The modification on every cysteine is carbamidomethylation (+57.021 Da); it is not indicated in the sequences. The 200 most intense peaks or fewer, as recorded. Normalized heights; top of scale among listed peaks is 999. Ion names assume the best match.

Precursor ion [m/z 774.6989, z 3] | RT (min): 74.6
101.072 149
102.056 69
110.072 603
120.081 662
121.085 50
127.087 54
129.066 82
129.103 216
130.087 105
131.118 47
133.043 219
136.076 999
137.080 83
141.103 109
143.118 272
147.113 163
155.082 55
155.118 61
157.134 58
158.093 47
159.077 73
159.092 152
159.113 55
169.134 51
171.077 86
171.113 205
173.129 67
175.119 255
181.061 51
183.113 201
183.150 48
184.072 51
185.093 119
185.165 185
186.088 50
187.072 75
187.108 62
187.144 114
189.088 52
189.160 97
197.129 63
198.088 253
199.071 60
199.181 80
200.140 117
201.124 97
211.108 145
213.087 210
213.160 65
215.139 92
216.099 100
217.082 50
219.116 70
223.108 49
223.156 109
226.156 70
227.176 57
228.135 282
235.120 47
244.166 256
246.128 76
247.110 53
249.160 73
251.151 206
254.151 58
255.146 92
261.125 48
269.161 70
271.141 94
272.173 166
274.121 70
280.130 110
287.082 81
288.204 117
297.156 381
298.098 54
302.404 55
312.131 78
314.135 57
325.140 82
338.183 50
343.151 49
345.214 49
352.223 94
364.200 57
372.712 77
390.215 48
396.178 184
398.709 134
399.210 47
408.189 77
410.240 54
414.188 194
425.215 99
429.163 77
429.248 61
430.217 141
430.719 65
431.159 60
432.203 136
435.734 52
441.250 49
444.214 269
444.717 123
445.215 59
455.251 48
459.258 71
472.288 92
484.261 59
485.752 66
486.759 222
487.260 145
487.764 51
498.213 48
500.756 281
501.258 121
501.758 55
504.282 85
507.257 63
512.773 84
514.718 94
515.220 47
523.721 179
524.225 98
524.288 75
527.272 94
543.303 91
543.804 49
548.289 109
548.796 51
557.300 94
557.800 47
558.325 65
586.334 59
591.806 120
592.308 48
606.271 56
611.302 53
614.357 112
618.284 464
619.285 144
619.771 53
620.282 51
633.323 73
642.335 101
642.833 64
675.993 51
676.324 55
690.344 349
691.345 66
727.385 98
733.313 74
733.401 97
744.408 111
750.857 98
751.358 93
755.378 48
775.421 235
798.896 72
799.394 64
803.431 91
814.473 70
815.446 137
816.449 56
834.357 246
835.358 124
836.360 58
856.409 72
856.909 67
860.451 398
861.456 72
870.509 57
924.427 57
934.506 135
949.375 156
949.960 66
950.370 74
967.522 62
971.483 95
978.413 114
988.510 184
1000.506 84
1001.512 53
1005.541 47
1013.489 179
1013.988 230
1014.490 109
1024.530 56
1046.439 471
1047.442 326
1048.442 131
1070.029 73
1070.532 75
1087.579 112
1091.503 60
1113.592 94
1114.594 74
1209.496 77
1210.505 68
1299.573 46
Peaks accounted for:
175.119: y1 +R
272.173: y2 +P
432.203: y3 +C
618.284: y4 +W
733.313: y5 +D
834.357: y6 +T
949.375: y7 +D
1046.439: y8 +P
523.721: y8^2
1209.496: y9 +Y
390.215: b2 +FK[+114.0429]
727.385: b5 +SIH
364.200: b5^2
444.214: b6^2 +C
1000.506: b7 +L
500.756: b7^2
1113.592: b8 +L
557.300: b8^2
158.093: y1-17
255.146: y2-17
514.718: y8-18^2
548.289: b8-18^2
314.135: internal PDT
338.183: internal SIH
429.163: internal PDTD
498.213: internal SIHC
110.072: imm H
120.081: imm F
133.043: imm C(cam)
136.076: imm Y
159.092: imm W
121.085: imm F 13C
137.080: imm Y 13C
444.717: b6^2 13C
445.215: b6^2 13C2
501.258: b7^2 13C
501.758: b7^2 13C2
515.220: y8-18^2 13C
524.225: y8^2 13C
557.800: b8^2 13C
619.285: y4 13C
835.358: y6 13C
836.360: y6 13C2
950.370: y7 13C
1001.512: b7 13C
1047.442: y8 13C
1048.442: y8 13C2
1114.594: b8 13C
1210.505: y9 13C
Proposed peptide: FK[+114.0429]SIHCLLYPDTDWCPR
Match confidence: 0.99
Formula: C104H152N28O29S2
Calculated monoisotopic mass: 2321.0721 Da
Share of listed intensity explained: 36%
Bonds covered: 13 of 16
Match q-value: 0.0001
Protein: Beta-1,3-N-acetylglucosaminyltransferase radical fringe (RFNG, Q9Y644)
Residues: 306-322
Neutral mass: 2321.075 Da
Order not shown by the fragments: F1-K2, S3-H5

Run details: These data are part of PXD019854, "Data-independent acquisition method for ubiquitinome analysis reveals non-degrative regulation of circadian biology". The sample material stems from Homo sapiens. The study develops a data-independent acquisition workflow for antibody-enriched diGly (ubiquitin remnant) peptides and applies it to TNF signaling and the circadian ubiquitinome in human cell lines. The digestion used trypsin. Data were collected with HCD fragmentation on Q Exactive.